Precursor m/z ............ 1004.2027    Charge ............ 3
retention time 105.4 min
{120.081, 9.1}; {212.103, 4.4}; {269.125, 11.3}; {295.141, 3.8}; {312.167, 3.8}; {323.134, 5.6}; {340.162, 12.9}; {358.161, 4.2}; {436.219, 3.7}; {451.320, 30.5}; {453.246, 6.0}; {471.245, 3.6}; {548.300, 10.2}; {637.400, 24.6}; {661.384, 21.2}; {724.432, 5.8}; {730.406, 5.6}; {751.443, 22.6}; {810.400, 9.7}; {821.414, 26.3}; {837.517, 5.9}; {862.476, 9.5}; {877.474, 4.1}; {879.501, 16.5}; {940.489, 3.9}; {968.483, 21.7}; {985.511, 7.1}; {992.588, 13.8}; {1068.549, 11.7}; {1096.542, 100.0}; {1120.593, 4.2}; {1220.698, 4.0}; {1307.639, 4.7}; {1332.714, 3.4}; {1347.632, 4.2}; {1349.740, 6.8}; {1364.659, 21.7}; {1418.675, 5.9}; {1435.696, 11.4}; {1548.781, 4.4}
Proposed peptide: [TMTpro]-NEIC[Carbamidomethyl]FQPNGALIEDILQNWK[TMTpro] (99%)
Modified residues: a TMTpro tag on the N-terminus, carbamidomethylation on C4 and a TMTpro tag on K20
Molecular formula: C123[13C]14H214N30[15N]4O39S
Calculated monoisotopic mass: 3009.5879 Da
Precursor error: -0.5 ppm
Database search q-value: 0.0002
Source protein: Opioid growth factor receptor (Ogfr, Q9QXY4)
Residues: 89-108
Species: Rattus norvegicus
Neutral mass: 3009.586 Da
Order not shown by the fragments: N1-E2, P7-N8, D14-I15
Peak annotations: 1096.54 = b6, 451.32 = y1, 821.41 = b4, 637.40 = y2, 751.44 = y3, 968.48 = b5, 1364.66 = b9, 661.38 = b3, 879.50 = y4, 992.59 = y5, 340.16 = int(QPN), 1068.55 = a6, 1435.70 = b10, 269.13 = int(PNG), 548.30 = b2, 862.48 = y4-NH3, 120.08 = imm. F, 1349.74 = y8, 453.25 = int(PNGAL), 1418.68 = b10-NH3, 1307.64 = b8, 212.10 = int(PN), 1548.78 = b11, 358.16 = int(IED), 1347.63 = b9-NH3, 1220.70 = y7, 940.49 = a5, 471.25 = int(LIED), 1332.71 = y8-NH3

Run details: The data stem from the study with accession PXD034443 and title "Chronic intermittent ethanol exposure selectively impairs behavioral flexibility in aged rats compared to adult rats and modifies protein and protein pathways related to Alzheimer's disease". Sample source (organism): Rattus norvegicus. Experimental condition: material: hippocampus; time: aged (70 weeks old at start); tmt mix: ethanol gavage and water gavage rats; fraction: 8. For digestion, trypsin was used. Instrument = Q Exactive HF.